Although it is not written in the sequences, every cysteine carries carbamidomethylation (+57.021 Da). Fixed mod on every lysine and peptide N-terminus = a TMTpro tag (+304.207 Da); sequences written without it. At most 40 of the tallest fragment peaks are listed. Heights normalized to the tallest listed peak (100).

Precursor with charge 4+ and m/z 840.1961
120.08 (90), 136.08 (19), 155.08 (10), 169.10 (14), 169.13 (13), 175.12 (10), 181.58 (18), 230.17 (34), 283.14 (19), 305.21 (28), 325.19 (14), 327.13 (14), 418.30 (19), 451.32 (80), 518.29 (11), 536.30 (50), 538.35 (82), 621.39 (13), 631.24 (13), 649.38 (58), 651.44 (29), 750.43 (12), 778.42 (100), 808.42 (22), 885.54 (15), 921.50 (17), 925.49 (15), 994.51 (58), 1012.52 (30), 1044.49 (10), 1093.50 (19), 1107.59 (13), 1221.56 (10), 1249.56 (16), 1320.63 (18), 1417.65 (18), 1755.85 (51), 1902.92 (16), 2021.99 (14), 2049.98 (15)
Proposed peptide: SGSLEFSIPGQPNDFFPVQVSFISK + a sodium ion in place of a proton (+21.982 Da) (site open)
Conf.: 90%
Could also be: nothing close
Organism: Mus musculus
Interpreted peaks:
- imm(F), 120.08
- internal PG, 155.08
- internal PGQ, 283.14
- intact tag, 305.21
- internal PVQ, 325.19
- y1, 451.32
- b3-H2O, 518.29
- b3, 536.30
- y2, 538.35
- a4, 621.39
- internal PGQPND[Cation:Na], 631.24
- b4, 649.38
- y3, 651.44
- a5, 750.43
- b5, 778.42
- y5, 885.54
- b6, 925.49
- b7-H2O, 994.51
- b7, 1012.52
- b8-H2O, 1107.59
- b14, 1755.85
- b15, 1902.92
- a16, 2021.99
- b16, 2049.98

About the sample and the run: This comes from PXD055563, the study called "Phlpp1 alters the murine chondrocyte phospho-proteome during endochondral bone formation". Sample origin: Mus musculus. Sample conditions: material: chondrocytes; extract: total protein (unenriched); fraction: 03. Proteolysis was carried out with trypsin. Mass spectrometer: Orbitrap Fusion Lumos.